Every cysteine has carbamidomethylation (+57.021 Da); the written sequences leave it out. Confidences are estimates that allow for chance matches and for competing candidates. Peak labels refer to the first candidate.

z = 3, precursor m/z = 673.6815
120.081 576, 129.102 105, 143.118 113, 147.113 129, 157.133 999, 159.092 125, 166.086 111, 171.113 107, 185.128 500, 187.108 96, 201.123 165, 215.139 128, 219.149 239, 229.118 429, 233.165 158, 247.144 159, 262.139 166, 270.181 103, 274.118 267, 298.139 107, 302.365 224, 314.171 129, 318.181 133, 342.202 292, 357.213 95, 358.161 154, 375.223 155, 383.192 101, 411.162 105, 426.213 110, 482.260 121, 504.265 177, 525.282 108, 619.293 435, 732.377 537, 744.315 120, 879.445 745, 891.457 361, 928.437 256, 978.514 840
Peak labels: 147.11 (y1), 262.14 (y2), 375.22 (y3), 504.27 (y4), 619.29 (y5), 732.38 (y6), 879.45 (y7), 978.51 (y8), 185.13 (b2), 314.17 (b3), 928.44 (b9), 129.10 (y1-H2O), 357.21 (y3-H2O), 383.19 (b4-H2O), 482.26 (b5-H2O), 157.13 (a2), 143.12 (int(GI-CO)), 171.11 (int(GI)), 187.11 (int(SV)), 201.12 (int(VE-CO)), 219.15 (int(VF-CO)), 229.12 (int(VE)), 247.14 (int(VF)), 270.18 (int(GIV)), 358.16 (int(IDE)), 120.08 (imm(F))
Leading candidate: AIESVEQNGIVFIDELDK
Match probability: 0.99
Formula: C89H143N21O32
Precursor error: +0.9 ppm
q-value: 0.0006
Protein match: ATP-dependent protease ATPase subunit HslU (hslU, Q5ZXU0)
Protein positions: 240-257
Organism: Legionella pneumophila
Observed mass: 2018.023 Da
Order not fixed by the main ion series: A1-I2, S4-G9

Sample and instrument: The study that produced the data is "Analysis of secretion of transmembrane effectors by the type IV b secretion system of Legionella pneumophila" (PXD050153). The sample derives from Legionella pneumophila. Protein cleavage by trypsin. Acquisition: HCD on Q Exactive.